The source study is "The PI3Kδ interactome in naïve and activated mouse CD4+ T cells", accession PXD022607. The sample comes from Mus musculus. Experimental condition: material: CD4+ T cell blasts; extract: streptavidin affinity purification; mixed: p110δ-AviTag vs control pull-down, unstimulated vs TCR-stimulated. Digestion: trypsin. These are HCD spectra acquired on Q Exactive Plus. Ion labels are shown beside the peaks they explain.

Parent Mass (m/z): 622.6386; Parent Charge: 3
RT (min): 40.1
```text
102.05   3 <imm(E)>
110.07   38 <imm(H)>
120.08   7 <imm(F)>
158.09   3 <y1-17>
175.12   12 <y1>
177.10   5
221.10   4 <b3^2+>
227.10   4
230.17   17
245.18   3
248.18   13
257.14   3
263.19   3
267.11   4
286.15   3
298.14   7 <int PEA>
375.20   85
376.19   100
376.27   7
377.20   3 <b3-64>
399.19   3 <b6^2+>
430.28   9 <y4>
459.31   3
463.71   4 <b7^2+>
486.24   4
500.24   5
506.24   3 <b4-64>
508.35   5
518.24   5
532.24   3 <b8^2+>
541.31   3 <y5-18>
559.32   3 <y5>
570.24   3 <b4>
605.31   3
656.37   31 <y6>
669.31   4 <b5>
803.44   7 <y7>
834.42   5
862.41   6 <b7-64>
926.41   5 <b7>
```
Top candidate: M[+15.9949]RHEVQEHFPEALAR
Estimated confidence: 95%
PTMs: oxidation on M1 | Formula: C80H124N26O24S | Intensity explained: 37% | Backbone bonds with an ion: 10 of 14 | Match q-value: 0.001 | Precursor neutral mass: 1864.894 Da | Stretches of unproven order: M1-H3, A12-A14